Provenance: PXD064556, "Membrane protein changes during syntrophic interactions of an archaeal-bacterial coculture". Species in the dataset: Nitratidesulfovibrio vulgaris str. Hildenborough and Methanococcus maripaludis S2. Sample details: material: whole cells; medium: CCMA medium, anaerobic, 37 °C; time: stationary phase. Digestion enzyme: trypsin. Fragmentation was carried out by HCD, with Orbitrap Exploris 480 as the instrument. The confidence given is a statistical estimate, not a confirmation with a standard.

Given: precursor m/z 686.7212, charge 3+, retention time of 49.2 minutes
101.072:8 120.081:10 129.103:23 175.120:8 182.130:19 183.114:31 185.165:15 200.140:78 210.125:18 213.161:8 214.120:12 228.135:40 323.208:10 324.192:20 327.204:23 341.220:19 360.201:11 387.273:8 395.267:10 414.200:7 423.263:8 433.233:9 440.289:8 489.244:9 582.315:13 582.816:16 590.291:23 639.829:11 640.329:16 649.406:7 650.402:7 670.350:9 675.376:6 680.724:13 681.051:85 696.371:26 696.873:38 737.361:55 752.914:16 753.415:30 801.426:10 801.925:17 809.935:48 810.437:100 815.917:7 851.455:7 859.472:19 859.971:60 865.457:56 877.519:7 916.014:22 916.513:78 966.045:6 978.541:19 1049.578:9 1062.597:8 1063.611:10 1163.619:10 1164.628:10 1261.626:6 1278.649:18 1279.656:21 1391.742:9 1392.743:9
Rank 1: QVLVNLLDNAIKFTEQGR, probability 99%
Modifications: none | Elemental formula: C91H152N26O28 | Theoretical neutral mass: 2057.1269 Da | Matched intensity: 69% | Bonds covered: 15 of 17 | Protein: Sensory/regulatory protein RpfC (Dvul_2265, A0A0H3AAB0) | Position in protein: 285-302 | Observed mass: 2057.142 Da | Residues the ladder does not order: Q1-V2, Q16-G17
Ion assignments: 175.120: y1 | 360.201: y3 | 489.244: y4 | 590.291: y5 | 737.361: y6 | 865.457: y7 | 433.233: y7++ | 978.541: y8 | 1049.578: y9 | 1163.619: y10 | 582.315: y10++ | 1278.649: y11 | 639.829: y11++ | 1391.742: y12 | 696.371: y12++ | 752.914: y13++ | 809.935: y14++ | 859.472: y15++ | 916.014: y16++ | 228.135: b2 | 341.220: b3 | 440.289: b4 | 1261.626: y11-NH3 | 801.426: y14-NH3++ | 210.125: b2-H2O | 323.208: b3-H2O | 324.192: b3-NH3 | 423.263: b4-NH3 | 649.406: b6-H2O | 877.519: b8-H2O | 1062.597: b10-H2O | 101.072: a1 | 200.140: a2 | 681.051: prec-NH3+++ | 185.165: internal VL-CO | 213.161: internal VL | 214.120: internal VN | 327.204: internal LVN | 414.200: internal LDNA | 120.081: immonium F | 582.816: y10++ iso1 | 640.329: y11++ iso1 | 696.873: y12++ iso1 | 801.925: y14-NH3++ iso1 | 1164.628: y10 iso1 | 1279.656: y11 iso1 | 1392.743: y12 iso1